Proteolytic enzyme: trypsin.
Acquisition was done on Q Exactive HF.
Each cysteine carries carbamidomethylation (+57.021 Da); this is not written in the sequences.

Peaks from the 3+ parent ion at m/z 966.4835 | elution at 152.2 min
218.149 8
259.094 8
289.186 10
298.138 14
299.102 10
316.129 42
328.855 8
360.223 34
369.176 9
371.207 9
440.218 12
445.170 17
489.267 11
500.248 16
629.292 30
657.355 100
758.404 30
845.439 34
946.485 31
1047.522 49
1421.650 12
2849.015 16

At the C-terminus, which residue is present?
K = lysine.

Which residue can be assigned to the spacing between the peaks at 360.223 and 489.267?
A residue mass of 129.043, that of glutamate (E), matches the observed gap of 129.044.

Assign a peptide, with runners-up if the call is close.
1. AIWEELQTVVHAVDQMTTSTPAEAAAK (99%)

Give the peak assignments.
y2 at 218.149 | y3 at 289.186 | y4 at 360.223 | y5 at 489.267 | y7 at 657.355 | y8 at 758.404 | y9 at 845.439 | y10 at 946.485 | y11 at 1047.522 | y14 at 1421.650 | b3 at 371.207 | b4 at 500.248 | b5 at 629.292 | internal EE at 259.094 | internal PAE at 298.138 | internal WE at 316.129 | internal PAEA at 369.176 | internal WEE at 445.170

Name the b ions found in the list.
b3, b4 and b5.

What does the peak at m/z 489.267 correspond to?
Peak m/z 489.267 -> y5: the last 5 residues (EAAAK), charge 1+.